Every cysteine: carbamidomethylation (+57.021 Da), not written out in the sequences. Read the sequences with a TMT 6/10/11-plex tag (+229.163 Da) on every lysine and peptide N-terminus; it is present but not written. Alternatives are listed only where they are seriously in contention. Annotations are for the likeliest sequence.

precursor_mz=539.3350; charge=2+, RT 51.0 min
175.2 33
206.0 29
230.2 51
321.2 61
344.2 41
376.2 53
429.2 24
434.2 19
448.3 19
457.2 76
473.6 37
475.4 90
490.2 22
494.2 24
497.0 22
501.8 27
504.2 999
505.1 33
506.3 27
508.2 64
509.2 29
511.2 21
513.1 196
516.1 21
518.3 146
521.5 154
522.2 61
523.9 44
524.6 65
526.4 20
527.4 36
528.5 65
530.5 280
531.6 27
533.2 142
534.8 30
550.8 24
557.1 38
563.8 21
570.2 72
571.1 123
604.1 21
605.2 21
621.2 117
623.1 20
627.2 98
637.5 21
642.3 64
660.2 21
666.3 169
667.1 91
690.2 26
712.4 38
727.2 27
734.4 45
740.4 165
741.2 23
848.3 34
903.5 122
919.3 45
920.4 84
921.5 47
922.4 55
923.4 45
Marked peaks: y1 +R 175.2 | y4 +GIY 508.2 | y5 +I 621.2 | y6 +L 734.4 | b1 +N 344.2 | b2 +L 457.2 | b3 +I 570.2 | b4 +G 627.2 | b5 +I 740.4 | b6 +Y 903.5 | y3-NH3 434.2 | a2 429.2 | parent-H2O(2+) 530.5 | y4 isotope 509.2 | b5 isotope 741.2
Candidate: NLIGIYR
Match confidence: near certain
Close rivals: none in contention
Modified residues: only the fixed ones
Calculated monoisotopic mass: 1076.6545 Da
Mass error: +0.9 ppm
Backbone bonds with an ion: 6 of 6
Species: Mus musculus
Observed mass: 1076.655 Da
Residues whose order the peaks leave open: none

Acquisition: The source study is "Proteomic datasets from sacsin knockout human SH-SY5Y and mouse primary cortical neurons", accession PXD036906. Sample origin: Mus musculus. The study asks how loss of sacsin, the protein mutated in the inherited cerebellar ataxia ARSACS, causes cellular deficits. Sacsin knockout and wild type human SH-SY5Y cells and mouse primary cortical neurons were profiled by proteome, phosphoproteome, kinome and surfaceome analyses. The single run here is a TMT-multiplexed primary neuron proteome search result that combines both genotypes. Peptides were produced with trypsin as the protease. Which fragmentation method? CID. Fragments were measured at unit resolution, so match them within 0.5 m/z.